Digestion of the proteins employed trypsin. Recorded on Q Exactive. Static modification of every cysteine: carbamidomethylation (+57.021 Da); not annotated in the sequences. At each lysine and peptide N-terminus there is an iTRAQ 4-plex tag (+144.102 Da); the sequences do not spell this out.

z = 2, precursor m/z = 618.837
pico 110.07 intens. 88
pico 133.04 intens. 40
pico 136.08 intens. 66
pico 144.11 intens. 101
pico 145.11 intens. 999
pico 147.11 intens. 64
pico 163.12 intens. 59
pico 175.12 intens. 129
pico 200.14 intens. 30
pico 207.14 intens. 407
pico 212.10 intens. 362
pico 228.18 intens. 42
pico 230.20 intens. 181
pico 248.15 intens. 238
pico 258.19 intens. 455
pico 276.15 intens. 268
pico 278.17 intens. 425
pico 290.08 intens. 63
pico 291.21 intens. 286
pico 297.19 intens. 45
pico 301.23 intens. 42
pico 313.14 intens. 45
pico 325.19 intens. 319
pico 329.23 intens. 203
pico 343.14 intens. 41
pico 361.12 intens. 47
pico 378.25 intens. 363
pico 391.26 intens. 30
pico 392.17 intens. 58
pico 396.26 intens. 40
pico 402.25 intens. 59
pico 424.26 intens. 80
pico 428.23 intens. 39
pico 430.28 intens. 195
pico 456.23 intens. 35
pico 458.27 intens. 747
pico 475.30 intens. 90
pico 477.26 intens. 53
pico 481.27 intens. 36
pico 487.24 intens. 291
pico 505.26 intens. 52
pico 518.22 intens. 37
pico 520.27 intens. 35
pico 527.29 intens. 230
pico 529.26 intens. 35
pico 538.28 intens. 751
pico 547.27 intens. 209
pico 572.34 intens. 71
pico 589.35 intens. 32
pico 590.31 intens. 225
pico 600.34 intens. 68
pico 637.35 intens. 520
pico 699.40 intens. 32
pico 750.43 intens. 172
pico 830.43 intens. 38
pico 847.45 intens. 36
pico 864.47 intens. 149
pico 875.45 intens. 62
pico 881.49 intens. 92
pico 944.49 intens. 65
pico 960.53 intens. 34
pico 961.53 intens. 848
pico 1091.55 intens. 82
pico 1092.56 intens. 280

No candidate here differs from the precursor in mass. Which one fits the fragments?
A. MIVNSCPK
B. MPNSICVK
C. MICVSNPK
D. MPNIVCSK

D.

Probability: 99%
Peak assignments: 145.11 -> whole tag, 961.53 -> y7, 538.28 -> y3, 637.35 -> y4, 378.25 -> y2, 325.19 -> int. PNI, 487.24 -> b3, 291.21 -> y1, 276.15 -> b1, 248.15 -> a1, 750.43 -> y5, 864.47 -> y6, 424.26 -> int. PNIV, 572.34 -> a4, 600.34 -> b4, 944.49 -> y7-NH3, 133.04 -> imm(C(cam)), 481.27 -> y7++, 847.45 -> y6-NH3, 520.27 -> y3-H2O, 699.40 -> b5